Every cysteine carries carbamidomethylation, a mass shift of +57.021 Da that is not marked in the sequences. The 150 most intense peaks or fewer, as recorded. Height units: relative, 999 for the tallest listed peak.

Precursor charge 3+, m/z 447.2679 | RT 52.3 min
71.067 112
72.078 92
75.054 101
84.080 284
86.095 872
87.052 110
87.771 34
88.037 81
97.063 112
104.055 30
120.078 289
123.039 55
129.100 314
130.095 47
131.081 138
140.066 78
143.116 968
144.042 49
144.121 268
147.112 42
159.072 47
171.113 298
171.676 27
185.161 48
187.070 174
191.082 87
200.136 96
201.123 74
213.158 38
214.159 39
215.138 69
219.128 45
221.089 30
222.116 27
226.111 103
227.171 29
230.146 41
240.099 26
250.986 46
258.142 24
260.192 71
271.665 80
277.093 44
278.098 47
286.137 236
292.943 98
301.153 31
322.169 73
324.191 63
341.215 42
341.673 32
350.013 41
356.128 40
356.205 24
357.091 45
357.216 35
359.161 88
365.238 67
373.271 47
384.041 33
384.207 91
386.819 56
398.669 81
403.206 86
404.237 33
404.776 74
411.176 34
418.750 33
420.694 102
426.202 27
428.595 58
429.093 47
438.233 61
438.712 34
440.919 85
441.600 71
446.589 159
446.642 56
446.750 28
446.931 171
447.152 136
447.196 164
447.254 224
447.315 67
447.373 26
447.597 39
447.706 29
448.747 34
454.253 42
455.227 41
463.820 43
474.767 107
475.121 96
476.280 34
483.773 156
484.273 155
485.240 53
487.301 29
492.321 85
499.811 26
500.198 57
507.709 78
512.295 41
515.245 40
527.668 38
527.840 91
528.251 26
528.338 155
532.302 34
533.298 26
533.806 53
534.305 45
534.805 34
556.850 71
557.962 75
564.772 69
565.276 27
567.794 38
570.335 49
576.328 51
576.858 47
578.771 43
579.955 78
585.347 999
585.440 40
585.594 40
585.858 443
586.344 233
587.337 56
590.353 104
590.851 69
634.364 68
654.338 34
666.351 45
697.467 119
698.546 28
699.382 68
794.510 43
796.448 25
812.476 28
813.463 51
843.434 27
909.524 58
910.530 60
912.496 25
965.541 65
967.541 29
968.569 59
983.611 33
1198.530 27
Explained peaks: 147.112 y1 | 260.192 y2 | 697.467 y6 | 983.611 y9 | 492.321 y9(2+) | 527.840 y10(2+) | 585.347 y11(2+) | 171.113 b2 | 286.137 b3 | 515.245 b6 | 322.169 b7(2+) | 357.216 y3-NH3 | 404.776 y7-NH3(2+) | 532.302 b11-NH3(2+) | 143.116 a2 | 258.142 a3 | 441.600 prec-NH3(3+) | 341.215 IIN internal | 84.080 imm(K-NH3) | 86.095 imm(L/I) | 144.121 a2 isotope
Assignment: GIDAGTKPIINLK (90%)
PTMs: none
Elemental formula: C60H106N16O18
Theoretical neutral mass: 1338.7871 Da
Error: -3.9 ppm
Intensity explained: 34%
Backbone bonds with an ion: 7 of 12
Protein: Serine carboxypeptidase-like 20 (L484_007450, W9R7K7)
Measured neutral mass: 1338.782 Da
Order taken from the database: G1-I2, G5-T6, P8-N11

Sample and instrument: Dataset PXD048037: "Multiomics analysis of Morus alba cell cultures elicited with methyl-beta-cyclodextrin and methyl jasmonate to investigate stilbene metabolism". organism=Morus alba. Experimental condition: material: suspension culture cells; extract: total protein, phenol extraction, tryptic digest. enzyme=trypsin. Instrument: 6550 iFunnel Q-TOF LC/MS (fragmentation by CID).